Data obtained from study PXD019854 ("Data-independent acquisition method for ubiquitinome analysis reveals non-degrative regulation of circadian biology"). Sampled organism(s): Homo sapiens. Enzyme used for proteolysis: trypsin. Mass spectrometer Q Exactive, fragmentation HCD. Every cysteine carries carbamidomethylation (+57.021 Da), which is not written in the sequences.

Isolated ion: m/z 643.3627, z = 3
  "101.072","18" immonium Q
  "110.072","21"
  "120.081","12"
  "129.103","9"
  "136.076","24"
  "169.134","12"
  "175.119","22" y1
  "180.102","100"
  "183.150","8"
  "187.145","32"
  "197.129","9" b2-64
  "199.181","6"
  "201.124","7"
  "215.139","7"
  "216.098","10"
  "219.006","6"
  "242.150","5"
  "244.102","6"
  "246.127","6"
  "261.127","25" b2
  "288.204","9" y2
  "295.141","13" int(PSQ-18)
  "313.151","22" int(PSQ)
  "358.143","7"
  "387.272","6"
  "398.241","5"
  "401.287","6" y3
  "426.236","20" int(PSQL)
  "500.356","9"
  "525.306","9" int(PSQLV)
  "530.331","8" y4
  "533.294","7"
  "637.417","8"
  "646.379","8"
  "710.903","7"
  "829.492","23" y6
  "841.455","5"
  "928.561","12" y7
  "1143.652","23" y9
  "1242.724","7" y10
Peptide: LM[Oxidation]PSQLVSQVGK[GG]ELLR
Chance of being right: 0.99
Competing matches: none
Elemental formula: C83H146N24O26S
Calculated monoisotopic mass: 1927.0561 Da
Intensity explained: 40%
Bond coverage: 9 of 15
Observed mass: 1927.066 Da